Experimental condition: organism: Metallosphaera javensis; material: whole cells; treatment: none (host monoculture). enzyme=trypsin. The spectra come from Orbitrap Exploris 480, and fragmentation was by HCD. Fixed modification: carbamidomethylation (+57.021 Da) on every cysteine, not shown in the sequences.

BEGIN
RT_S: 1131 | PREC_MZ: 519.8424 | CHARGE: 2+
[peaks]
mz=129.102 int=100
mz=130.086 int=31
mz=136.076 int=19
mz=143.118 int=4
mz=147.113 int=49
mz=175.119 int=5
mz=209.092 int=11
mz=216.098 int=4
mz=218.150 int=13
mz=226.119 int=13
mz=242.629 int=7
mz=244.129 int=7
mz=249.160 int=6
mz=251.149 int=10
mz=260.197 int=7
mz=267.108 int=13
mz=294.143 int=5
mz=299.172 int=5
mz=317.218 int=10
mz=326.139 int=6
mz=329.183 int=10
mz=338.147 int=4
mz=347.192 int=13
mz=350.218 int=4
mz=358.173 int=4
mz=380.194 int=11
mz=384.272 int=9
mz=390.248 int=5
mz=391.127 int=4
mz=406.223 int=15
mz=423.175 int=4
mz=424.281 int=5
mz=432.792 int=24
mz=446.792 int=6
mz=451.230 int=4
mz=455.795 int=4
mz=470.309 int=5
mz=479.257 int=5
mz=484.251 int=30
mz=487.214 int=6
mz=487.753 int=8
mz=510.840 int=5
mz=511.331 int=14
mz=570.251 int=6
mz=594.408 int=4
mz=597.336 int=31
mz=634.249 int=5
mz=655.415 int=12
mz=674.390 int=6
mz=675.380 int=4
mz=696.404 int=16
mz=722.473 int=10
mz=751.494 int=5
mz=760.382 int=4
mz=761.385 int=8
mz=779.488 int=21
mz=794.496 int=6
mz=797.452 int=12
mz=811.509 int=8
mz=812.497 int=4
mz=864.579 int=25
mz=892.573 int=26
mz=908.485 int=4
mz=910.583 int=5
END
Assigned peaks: 147.113 (y1); 260.197 (y2); 317.218 (y3); 655.415 (y6); 811.509 (y7); 470.309 (y8++); 384.272 (b3); 594.408 (b5); 722.473 (b6); 779.488 (b7); 390.248 (b7++); 892.573 (b8); 446.792 (b8++); 129.102 (y1-H2O); 130.086 (y1-NH3); 751.494 (a7); 864.579 (a8); 510.840 (parent-H2O++); 511.331 (parent-NH3++); 299.172 (internal LQG)
Putative peptide: VKRPLQGLK (firm)
PTMs: none
Molecular formula: C47H87N15O11
Matched intensity: 48%
Measured neutral mass: 1037.670 Da
Order taken from the database: P4-L5